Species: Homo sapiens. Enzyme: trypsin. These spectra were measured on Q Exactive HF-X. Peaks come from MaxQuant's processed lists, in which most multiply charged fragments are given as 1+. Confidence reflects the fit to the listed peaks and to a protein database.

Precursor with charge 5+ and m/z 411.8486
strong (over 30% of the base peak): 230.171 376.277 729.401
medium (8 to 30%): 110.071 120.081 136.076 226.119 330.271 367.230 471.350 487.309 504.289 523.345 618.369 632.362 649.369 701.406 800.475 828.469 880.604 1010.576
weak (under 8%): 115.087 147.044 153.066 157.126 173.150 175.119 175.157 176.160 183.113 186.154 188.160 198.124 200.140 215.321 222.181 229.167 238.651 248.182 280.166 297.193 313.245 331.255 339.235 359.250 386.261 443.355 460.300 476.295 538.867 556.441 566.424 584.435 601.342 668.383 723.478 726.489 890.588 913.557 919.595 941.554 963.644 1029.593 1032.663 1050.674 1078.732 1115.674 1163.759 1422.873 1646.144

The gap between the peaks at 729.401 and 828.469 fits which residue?
The two peaks differ by 99.068; this matches valine (V), residue mass 99.068.

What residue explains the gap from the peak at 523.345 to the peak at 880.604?
gap=357.259; residue=lysine (K) with a TMT 6/10/11-plex tag; residue mass=357.258

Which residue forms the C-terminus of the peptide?
The residue is lysine (K).

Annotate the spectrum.
y1 376.277
y2 523.345
y3 880.604
b1 367.230
b2 504.289
b3 601.342
b4 729.401
b5 828.469
b6 941.554
y1-NH3 359.250
y4-CH4SO 963.644
y5-CH4SO 1050.674
y6-CH4SO 1163.759
b7-H2O 1010.576
a1 339.235
a2 476.295
a4 701.406
a5 800.475
a6 913.557
int(PQ-CO) 198.124
int(PQ) 226.119
immonium H 110.071
immonium F 120.081
tag ion 230.171

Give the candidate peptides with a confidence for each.
[+229.1629]-HHPQVLSM[+15.9949]K[+229.1629]FK[+229.1629] (99%)